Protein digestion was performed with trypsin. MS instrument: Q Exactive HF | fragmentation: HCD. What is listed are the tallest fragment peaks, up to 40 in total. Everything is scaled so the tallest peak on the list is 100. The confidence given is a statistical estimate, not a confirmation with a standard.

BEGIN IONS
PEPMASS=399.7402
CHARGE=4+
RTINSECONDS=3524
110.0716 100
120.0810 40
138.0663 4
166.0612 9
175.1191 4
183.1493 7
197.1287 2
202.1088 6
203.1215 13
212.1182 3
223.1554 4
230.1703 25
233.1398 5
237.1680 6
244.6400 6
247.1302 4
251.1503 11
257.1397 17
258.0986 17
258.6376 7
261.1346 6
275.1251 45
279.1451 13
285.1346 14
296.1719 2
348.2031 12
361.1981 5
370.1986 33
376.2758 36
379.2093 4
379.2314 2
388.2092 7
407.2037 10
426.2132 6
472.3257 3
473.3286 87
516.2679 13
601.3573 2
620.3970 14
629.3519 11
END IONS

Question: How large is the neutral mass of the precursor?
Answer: 1594.932 Da, obtained as 4 × (m/z − 1.00728).

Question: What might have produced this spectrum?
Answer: HHLQIPIHFPK(+229.16), high

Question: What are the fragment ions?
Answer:
y1	376.2758
y2	473.3286
y2 2+	237.1680
y3	620.3970
y4 2+	379.2314
b2	275.1251
b2 2+	138.0663
b3	388.2092
b4	516.2679
b4 2+	258.6376
b5	629.3519
b3-H2O	370.1986
a2	247.1302
a5	601.3573
int. HL-CO	223.1554
int. HL	251.1503
int. HF-CO	257.1397
int. HF	285.1346
int. PIH	348.2031
int. HLQ	379.2093
immonium H	110.0716
immonium F	120.0810
whole tag	230.1703

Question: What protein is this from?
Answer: Glutathione S-transferase kappa 1 (GSTK1, Q9Y2Q3), residues 75 to 85.

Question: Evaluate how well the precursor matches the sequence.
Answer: The theoretical m/z is 399.7398, which gives an error of +1.1 ppm.

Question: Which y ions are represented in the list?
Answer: y1, y2, y3 and y4.

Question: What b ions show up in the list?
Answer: b2, b3, b4 and b5.